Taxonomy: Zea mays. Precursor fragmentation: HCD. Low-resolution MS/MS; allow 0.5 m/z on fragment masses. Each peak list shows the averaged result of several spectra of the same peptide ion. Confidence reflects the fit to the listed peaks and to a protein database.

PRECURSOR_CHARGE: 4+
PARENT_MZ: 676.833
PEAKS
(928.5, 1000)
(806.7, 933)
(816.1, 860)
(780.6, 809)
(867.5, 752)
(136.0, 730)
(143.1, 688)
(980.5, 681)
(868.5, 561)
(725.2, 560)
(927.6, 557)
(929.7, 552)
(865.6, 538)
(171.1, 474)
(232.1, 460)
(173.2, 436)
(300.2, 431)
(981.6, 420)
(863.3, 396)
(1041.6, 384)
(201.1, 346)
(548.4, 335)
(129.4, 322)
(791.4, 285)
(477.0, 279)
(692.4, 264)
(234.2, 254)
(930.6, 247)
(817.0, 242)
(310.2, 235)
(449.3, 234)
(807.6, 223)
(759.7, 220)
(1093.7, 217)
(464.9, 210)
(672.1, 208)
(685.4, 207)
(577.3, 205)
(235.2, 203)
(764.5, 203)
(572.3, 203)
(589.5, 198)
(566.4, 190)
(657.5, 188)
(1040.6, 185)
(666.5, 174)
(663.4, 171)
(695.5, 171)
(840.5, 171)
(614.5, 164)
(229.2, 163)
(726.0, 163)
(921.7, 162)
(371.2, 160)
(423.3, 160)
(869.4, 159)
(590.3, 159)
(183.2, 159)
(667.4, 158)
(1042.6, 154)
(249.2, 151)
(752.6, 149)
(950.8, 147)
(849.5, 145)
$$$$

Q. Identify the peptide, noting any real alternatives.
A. SLDIHGDEILYVGDHIYTDVSQSK (0.99)

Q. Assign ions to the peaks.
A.
  806.7 y(14)++
  867.5 b(8)
  136.0 imm(Y)
  980.5 b(9)
  725.2 y(13)++
  927.6 y(8)
  173.2 a(2)
  981.6 b(9) isotope
  863.3 y(15)++
  1041.6 y(18)++
  201.1 b(2)
  548.4 y(5)
  234.2 y(2)
  449.3 y(4)
  759.7 y(20)+++
  1093.7 b(10)
  764.5 y(7)
  589.5 y(10)++
  566.4 b(5)
  1040.6 y(9)
  666.5 y(12)-H2O++
  663.4 y(6)
  183.2 b(2)-H2O
  849.5 b(8)-H2O

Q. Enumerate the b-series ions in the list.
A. b2, b5, b8, b9 and b10.

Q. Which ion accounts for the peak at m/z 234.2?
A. What appears at m/z 234.2 is y(2), namely the last 2 residues (SK), charge 1+.

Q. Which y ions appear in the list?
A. y2, y4, y5, y6, y7, y8, y9, y10, y13, y14, y15, y18 and y20.